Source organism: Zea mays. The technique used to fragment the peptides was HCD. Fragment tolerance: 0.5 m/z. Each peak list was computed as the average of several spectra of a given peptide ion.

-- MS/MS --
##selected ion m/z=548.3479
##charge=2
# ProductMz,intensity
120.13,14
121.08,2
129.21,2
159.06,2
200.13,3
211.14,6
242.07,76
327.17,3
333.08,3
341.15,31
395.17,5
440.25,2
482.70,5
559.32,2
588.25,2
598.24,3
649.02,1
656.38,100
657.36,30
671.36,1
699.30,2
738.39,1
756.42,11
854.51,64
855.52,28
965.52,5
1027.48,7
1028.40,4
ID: LQVVPLLASR
Conf.: 99%
Competing matches: none close
Modified residues: none; Calculated mass: 1094.6812 Da; Matched intensity: 83%; Bonds covered: 5 of 9; Protein: Sucrose-phosphate synthase (SPS, P31927); Protein's organism: Zea mays; Residues whose order the peaks leave open: L1-Q2, A8-R10
Fragment assignments:
- y3 +ASR, 333.08
- y5 +LL, 559.32
- y6 +P, 656.38
- y8 +VV, 854.51
- b2 +LQ, 242.07
- b3 +V, 341.15
- b4 +V, 440.25
- y7-NH3, 738.39
- y9-NH3, 965.52
- y9-H2O(2+), 482.70
- y6 isotope, 657.36
- y8 isotope, 855.52